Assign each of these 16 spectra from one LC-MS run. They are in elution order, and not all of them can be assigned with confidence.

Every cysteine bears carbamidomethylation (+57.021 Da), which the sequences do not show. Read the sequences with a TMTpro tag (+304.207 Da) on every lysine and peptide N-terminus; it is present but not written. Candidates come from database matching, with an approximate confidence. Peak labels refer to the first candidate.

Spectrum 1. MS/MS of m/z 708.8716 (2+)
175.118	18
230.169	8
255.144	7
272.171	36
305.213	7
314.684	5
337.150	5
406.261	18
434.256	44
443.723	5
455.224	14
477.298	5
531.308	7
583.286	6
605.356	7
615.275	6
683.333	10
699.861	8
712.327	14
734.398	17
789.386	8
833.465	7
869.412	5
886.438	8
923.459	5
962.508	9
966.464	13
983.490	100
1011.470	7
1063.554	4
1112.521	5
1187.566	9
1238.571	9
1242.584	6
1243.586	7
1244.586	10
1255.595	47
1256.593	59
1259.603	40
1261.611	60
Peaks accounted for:
- y1 +R, 175.118
- y2 +P, 272.171
- y6, 789.386
- y7 +P, 886.438
- y7++, 443.723
- y8 +P, 983.490
- b1 +E, 434.256
- b2 +P, 531.308
- y2-NH3, 255.144
- y7-NH3, 869.412
- y8-NH3, 966.464
- a1, 406.261
- p-H2O++, 699.861
- internal PPPY, 455.224
- internal PPPYQ, 583.286
- internal PPYQE, 615.275
- internal PPPYQE, 712.327
- tag ion, 305.213
Assignment: EPPPYQEPR, probability 0.99
Modified residues: only the fixed ones | Elemental formula: C58[13C]7H98N14[15N]2O19 | Precursor mass error: -5.9 ppm | Cleavages seen: 5 of 8 | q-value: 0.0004 | Order taken from the database: P4-E7

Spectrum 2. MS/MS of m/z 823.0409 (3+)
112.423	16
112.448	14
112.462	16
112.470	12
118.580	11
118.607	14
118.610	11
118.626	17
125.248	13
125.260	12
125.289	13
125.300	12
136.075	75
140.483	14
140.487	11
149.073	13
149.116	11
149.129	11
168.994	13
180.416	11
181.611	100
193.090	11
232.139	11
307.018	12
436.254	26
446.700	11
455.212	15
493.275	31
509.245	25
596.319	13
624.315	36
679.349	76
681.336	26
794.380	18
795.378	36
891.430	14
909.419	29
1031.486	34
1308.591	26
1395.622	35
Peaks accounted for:
- y2 +GR, 232.139
- y5 +GGY, 509.245
- y7 +GL, 679.349
- y8 +D, 794.380
- y9 +P, 891.430
- y11 +GT[-18.0106], 1031.486
- y14 +GGY, 1308.591
- y15 +S, 1395.622
- b1 +M, 436.254
- b2 +G, 493.275
- b3 +M, 624.315
- b4 +G, 681.336
- b5 +N, 795.378
- b6 +N, 909.419
- a3, 596.319
- Imm-Y, 136.075
Assignment: MGMGNNYSGGYGT[-18.0106]PDGLGGYGR, probability 0.85
Modified residues: dehydration on T13 | Elemental formula: C99[13C]7H156N28[15N]2O34S2 | Precursor mass error: -0.3 ppm | Cleavages seen: 14 of 21 | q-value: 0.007 | Order taken from the database: G9-Y11, G12-T13, G16-L17, G18-Y20, G21-R22

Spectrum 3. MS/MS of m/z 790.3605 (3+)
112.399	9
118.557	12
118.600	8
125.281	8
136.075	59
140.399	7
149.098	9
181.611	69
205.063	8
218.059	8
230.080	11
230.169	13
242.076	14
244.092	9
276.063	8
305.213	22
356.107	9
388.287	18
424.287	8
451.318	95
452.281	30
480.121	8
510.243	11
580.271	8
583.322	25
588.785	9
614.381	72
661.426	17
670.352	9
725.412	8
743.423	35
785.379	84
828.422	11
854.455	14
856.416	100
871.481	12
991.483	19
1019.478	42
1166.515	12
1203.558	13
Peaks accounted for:
- y1 +K, 451.318
- y2 +Y, 614.381
- y3 +E, 743.423
- y4 +Q, 871.481
- y7 +GCD, 1203.558
- b1 +F, 452.281
- b2 +M, 583.322
- b3 +S, 670.352
- b4 +D, 785.379
- b5 +A, 856.416
- b6 +Y, 1019.478
- b7 +M[+15.9949], 1166.515
- y3-H2O, 725.412
- y4-NH3, 854.455
- a1, 424.287
- a5, 828.422
- a6, 991.483
- internal M[+15.9949]G, 205.063
- internal GC, 218.059
- internal DQ, 244.092
- internal CD, 276.063
- internal M[+15.9949]GCD, 480.121
- Imm-Y, 136.075
- tag ion, 305.213
Assignment: FMSDAYM[+15.9949]GCDQEYK, probability 0.99
Modified residues: oxidation on M7 | Elemental formula: C90[13C]14H155N19[15N]4O33S3 | Precursor mass error: -3.1 ppm | Cleavages seen: 11 of 13 | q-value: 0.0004 | Order taken from the database: G8-D10

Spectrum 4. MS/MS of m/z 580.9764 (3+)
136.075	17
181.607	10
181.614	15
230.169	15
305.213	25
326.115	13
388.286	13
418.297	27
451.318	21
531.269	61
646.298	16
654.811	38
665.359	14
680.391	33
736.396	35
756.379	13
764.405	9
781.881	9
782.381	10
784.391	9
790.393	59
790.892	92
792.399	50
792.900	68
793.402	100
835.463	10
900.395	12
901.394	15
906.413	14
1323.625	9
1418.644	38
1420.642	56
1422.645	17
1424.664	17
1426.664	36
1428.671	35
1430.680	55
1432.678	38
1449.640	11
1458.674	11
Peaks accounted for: no assignments
Assignment: unassigned

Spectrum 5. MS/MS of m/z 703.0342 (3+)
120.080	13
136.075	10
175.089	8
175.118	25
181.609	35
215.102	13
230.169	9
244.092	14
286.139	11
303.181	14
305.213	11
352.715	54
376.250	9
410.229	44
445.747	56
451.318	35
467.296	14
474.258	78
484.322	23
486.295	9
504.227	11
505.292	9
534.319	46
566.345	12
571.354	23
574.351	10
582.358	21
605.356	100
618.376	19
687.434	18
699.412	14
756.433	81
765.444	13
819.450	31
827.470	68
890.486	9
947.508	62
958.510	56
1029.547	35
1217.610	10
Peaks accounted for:
- y1 +R, 175.118
- y4 +PVL, 484.322
- y5 +S, 571.354
- y6 +Q, 699.412
- y7 +G, 756.433
- y8 +A, 827.470
- y9 +M, 958.510
- y10 +A, 1029.547
- y12 +GM, 1217.610
- b3 +SAA, 534.319
- b4 +A, 605.356
- b6 +VD, 819.450
- b7 +A, 890.486
- b8 +G, 947.508
- y4-NH3, 467.296
- internal VD, 215.102
- internal DAG, 244.092
- internal AVD, 286.139
- tag ion, 305.213
Assignment: SAAAVDAGMAMAGQSPVLR, probability 0.99
Modified residues: only the fixed ones | Elemental formula: C82[13C]7H152N24[15N]2O28S2 | Precursor mass error: -3.7 ppm | Cleavages seen: 13 of 18 | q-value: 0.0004 | Order taken from the database: S1-A3, V5-D6, P16-L18

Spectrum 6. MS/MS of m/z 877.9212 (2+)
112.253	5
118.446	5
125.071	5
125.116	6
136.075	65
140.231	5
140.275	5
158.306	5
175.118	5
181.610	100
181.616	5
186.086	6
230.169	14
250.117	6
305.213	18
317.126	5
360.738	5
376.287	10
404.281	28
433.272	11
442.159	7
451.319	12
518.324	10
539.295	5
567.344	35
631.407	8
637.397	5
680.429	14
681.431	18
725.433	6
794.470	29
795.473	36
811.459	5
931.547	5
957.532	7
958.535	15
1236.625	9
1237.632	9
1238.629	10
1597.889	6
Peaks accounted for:
- b1 +V, 404.281
- b2 +Y, 567.344
- b3 +I, 680.429
- b4 +N, 794.470
- b5 +Y, 957.532
- y2-H2O, 186.086
- a1, 376.287
- internal MNA, 317.126
- internal YYD, 442.159
- Imm-Y, 136.075
- tag ion, 305.213
Assignment: VYINYYDMNAAN, probability 0.70

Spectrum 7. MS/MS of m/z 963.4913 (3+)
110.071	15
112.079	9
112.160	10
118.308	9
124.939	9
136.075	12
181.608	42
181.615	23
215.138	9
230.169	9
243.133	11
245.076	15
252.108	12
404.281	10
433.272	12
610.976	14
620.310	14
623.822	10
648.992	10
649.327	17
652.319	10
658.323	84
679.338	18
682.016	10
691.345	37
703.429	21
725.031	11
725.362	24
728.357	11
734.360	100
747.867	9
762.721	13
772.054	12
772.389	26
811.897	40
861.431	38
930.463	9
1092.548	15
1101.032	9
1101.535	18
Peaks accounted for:
- b1 +V, 404.281
- b4 +VAE, 703.429
- b7 +MEE, 1092.548
- b9++ +HQ, 679.338
- b10++ +H, 747.867
- b11++ +Q, 811.897
- b12++ +V, 861.431
- b16++, 1101.032
- y2-H2O, 245.076
- Imm-H, 110.071
- b16++ isotope, 1101.535
Assignment: VVAEMEEHQHQVHNVEIVVLED at M+1, probability 0.85
Modified residues: only the fixed ones | Elemental formula: C119[13C]7H200N32[15N]2O41S | Cleavages seen: 8 of 21 | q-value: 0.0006 | Order taken from the database: V2-E4, M5-E7, H8-Q9, H13-E16, I17-D22

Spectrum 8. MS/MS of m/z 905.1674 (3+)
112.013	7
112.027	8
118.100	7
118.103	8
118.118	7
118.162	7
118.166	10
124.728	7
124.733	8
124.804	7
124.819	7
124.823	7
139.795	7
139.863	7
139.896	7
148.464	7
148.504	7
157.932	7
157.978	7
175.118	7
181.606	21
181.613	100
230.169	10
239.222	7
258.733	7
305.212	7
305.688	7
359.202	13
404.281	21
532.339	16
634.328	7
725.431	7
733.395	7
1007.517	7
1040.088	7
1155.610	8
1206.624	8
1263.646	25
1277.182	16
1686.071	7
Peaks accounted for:
- y1 +R, 175.118
- y3 +PS, 359.202
- y5 +QF, 634.328
- y6 +V, 733.395
- y10, 1206.624
- y11 +G, 1263.646
- b1 +V, 404.281
- b2 +Q, 532.339
- b7++, 725.431
- b13++, 1040.088
- tag ion, 305.212
Assignment: VQLKQEDGSLCLVQFPSR at M+1, probability 0.90
Modified residues: only the fixed ones | Elemental formula: C107[13C]14H200N28[15N]4O35S | Cleavages seen: 8 of 17 | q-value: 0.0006 | Order taken from the database: L3-D7, S9-L12, Q14-F15, P16-S17

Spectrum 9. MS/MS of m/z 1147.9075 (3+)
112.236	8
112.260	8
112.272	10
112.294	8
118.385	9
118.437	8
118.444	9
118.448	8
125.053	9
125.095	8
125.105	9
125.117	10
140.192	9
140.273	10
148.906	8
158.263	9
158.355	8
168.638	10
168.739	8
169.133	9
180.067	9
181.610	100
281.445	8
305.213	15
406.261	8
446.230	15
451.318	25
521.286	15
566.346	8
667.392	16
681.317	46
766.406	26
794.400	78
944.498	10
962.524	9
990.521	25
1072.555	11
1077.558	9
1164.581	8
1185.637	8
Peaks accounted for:
- y1 +K, 451.318
- y2 +D, 566.346
- y3 +T, 667.392
- y5 +NY, 944.498
- y6 +Q, 1072.555
- y7 +I, 1185.637
- b1 +T, 406.261
- b2 +D, 521.286
- b3 +C, 681.317
- b4 +L, 794.400
- b6 +PV, 990.521
- b7 +S, 1077.558
- b8 +S, 1164.581
- a4, 766.406
- a6, 962.524
- tag ion, 305.213
Assignment: TDCLPVSSTAQNINFSESIQNYTDK at M+1, probability 0.98
Modified residues: only the fixed ones | Elemental formula: C135[13C]14H236N34[15N]4O52S | Cleavages seen: 13 of 24 | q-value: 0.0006 | Order taken from the database: P5-V6, T9-S18, N21-Y22

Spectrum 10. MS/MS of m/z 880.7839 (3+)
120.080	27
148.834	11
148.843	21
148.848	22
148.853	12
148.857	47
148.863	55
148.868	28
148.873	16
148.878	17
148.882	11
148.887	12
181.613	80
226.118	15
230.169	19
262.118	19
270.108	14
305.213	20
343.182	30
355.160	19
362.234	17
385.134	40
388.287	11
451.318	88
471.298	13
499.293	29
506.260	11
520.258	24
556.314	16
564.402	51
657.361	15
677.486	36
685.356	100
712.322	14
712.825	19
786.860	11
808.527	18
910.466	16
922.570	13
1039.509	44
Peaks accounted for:
- y1 +K, 451.318
- y2 +I, 564.402
- y3 +L, 677.486
- y4 +M, 808.527
- y5 +N, 922.570
- b1 +G, 362.234
- b2 +H, 499.293
- b3 +G, 556.314
- b4 +E, 685.356
- b4++, 343.182
- b6 +PQ, 910.466
- b7 +E, 1039.509
- b7++, 520.258
- b11++, 712.322
- y8-H2O++, 657.361
- a2, 471.298
- internal PQ, 226.118
- internal FN, 262.118
- internal PGD, 270.108
- internal EPQ, 355.160
- internal PGDD, 385.134
- Imm-F, 120.080
- tag ion, 305.213
- b11++ isotope, 712.825
Assignment: GHGEPQEPGDDFFNMLIK at M+1, probability 0.99
Modified residues: only the fixed ones | Elemental formula: C106[13C]14H181N25[15N]4O35S | Cleavages seen: 12 of 17 | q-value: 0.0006 | Order taken from the database: P5-Q6, P8-D11

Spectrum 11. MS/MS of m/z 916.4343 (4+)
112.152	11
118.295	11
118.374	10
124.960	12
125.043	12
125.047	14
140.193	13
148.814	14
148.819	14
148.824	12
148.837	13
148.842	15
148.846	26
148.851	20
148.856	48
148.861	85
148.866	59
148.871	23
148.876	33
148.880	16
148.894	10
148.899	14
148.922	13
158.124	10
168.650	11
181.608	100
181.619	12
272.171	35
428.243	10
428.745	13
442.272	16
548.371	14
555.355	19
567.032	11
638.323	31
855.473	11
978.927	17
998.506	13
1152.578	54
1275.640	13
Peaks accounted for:
- y2 +PR, 272.171
- y8, 998.506
- y10 +PG, 1152.578
- b1 +H, 442.272
- b2 +L, 555.355
- b4 +WN, 855.473
- b4++, 428.243
- b8, 1275.640
- b8++, 638.323
- b13++, 978.927
- b4++ isotope, 428.745
Assignment: HLWNGTFDYENCDINPLDPGECNPLIPR at M+2, probability 0.90
Modified residues: only the fixed ones | Elemental formula: C155[13C]7H239N41[15N]2O50S2 | Cleavages seen: 8 of 27 | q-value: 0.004 | Order taken from the database: W3-N4, G5-D8, Y9-D13, I14-D18, P19-G20, E21-I26, P27-R28

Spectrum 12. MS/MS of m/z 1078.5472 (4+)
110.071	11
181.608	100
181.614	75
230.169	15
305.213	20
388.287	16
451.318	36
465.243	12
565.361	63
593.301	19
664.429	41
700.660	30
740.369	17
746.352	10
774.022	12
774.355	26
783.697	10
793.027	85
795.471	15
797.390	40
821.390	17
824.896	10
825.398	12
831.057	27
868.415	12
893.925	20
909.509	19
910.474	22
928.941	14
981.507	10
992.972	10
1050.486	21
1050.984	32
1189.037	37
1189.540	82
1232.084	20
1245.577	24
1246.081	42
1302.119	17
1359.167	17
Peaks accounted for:
- y1 +K, 451.318
- y2 +N, 565.361
- y3 +V, 664.429
- y4 +M, 795.471
- y5 +N, 909.509
- b1 +C, 465.243
- b2 +Q, 593.301
- b3 +F, 740.369
- b4 +G, 797.390
- b5 +L, 910.474
- b6 +A, 981.507
- b11++, 824.896
- b13++ +HA, 928.941
- b14++ +Q, 992.972
- b15++ +D, 1050.486
- b15+++, 700.660
- b17+++ +YG, 774.022
- b18++ +G, 1189.037
- b18+++, 793.027
- b19++ +L, 1245.577
- b20++ +L, 1302.119
- b20+++, 868.415
- Imm-H, 110.071
- tag ion, 305.213
- b17+++ isotope, 774.355
- b11++ isotope, 825.398
- b15++ isotope, 1050.984
- b18++ isotope, 1189.540
- b19++ isotope, 1246.081
Assignment: CQFGLAQECLHHAQDYGGLLLLATASGNANMVNK at M+1, probability 0.98
Modified residues: only the fixed ones | Elemental formula: C174[13C]14H299N49[15N]4O56S3 | Cleavages seen: 19 of 33 | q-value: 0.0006 | Order taken from the database: Q7-H11, H12-A13, Y16-G17, L21-A29

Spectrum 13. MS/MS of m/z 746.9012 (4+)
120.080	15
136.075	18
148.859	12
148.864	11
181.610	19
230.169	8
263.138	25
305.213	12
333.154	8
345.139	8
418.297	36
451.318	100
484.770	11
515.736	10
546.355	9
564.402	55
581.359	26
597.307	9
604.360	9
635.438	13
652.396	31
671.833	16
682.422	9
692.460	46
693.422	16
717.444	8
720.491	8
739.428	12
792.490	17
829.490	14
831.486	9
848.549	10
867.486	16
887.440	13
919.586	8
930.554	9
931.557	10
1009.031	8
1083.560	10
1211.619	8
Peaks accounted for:
- y1 +K, 451.318
- y2 +L, 564.402
- y3 +A, 635.438
- y4 +G, 692.460
- y6 +GV, 848.549
- y7 +A, 919.586
- b1 +I, 418.297
- b2 +Y, 581.359
- b3 +A, 652.396
- b4 +S, 739.428
- b5 +Q, 867.486
- b7 +TD, 1083.560
- b8 +Q, 1211.619
- internal FNA, 333.154
- internal QTD, 345.139
- Imm-F, 120.080
- Imm-Y, 136.075
- tag ion, 305.213
Assignment: IYASQTDQMVFNAYQAGVGALK at M+1, probability 0.99
Modified residues: only the fixed ones | Elemental formula: C122[13C]14H213N29[15N]4O39S | Cleavages seen: 13 of 21 | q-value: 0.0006 | Order taken from the database: T6-D7, M9-Q15, G17-V18

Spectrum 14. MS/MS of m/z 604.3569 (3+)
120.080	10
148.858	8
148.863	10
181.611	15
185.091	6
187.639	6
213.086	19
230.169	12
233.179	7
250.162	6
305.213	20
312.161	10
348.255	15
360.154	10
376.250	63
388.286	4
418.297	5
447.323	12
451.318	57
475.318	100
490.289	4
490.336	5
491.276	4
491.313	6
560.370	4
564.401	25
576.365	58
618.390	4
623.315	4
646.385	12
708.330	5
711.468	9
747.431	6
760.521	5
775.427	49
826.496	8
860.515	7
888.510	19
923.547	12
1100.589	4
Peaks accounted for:
- y1 +K, 451.318
- y2 +I, 564.401
- y3 +F, 711.468
- y4 +D, 826.496
- y5 +P, 923.547
- b3 +PPF, 646.385
- b4 +E, 775.427
- b5 +L, 888.510
- b7 +PD, 1100.589
- a3, 618.390
- a4, 747.431
- a5, 860.515
- internal PDF, 360.154
- Imm-F, 120.080
- tag ion, 305.213
Assignment: PPFELPDFIK, probability 0.99
Modified residues: only the fixed ones | Elemental formula: C76[13C]14H137N13[15N]4O21 | Precursor mass error: -2.1 ppm | Cleavages seen: 7 of 9 | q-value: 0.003 | Order taken from the database: P1-F3

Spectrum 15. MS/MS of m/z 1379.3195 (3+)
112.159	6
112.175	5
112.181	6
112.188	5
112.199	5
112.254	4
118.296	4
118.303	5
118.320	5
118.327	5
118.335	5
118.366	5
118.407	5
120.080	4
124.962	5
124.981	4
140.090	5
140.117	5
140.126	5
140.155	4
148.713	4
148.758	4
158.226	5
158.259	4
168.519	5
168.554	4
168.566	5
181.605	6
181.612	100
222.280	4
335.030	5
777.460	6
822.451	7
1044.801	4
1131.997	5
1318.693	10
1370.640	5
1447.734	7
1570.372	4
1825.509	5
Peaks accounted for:
- y7, 777.460
- y12, 1318.693
- y13 +E, 1447.734
- b5, 822.451
- Imm-F, 120.080
Assignment: TSESITSNEDVSPDVCDEFTGIEPLSEDAIITGFR at M+1, probability 0.60

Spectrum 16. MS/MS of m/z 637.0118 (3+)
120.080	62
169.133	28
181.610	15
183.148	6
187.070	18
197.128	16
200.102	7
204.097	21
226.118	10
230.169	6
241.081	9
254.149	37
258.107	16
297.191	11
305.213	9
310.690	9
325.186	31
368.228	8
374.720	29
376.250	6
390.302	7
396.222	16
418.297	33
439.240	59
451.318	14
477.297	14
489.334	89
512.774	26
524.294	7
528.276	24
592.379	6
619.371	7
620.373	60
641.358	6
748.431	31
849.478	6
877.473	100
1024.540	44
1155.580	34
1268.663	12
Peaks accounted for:
- y2 +AN, 204.097
- y6, 528.276
- y7 +L, 641.358
- b1 +L, 418.297
- b2 +A, 489.334
- b3 +M, 620.373
- b4 +Q, 748.431
- b5 +E, 877.473
- b6 +F, 1024.540
- b7 +M, 1155.580
- b8 +I, 1268.663
- y2-NH3, 187.070
- y3-NH3, 258.107
- a1, 390.302
- a3, 592.379
- a5, 849.478
- internal PV-CO, 169.133
- internal PV, 197.128
- internal GAA, 200.102
- internal PVG, 254.149
- internal PVGA, 325.186
- internal PVGAA, 396.222
- Imm-F, 120.080
- tag ion, 305.213
Assignment: LAMQEFMILPVGAAN, probability 0.99
Modified residues: only the fixed ones | Elemental formula: C80[13C]7H142N18[15N]2O23S2 | Precursor mass error: -2.0 ppm | Cleavages seen: 10 of 14 | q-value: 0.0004 | Order taken from the database: P10-A13, A14-N15

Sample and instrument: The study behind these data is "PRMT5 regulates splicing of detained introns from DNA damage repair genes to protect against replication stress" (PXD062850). The specimen is from Homo sapiens. The sample: material: Merkel cell carcinoma cells. Proteolysis was carried out with trypsin. Precursors were fragmented using HCD; instrument: Orbitrap Eclipse.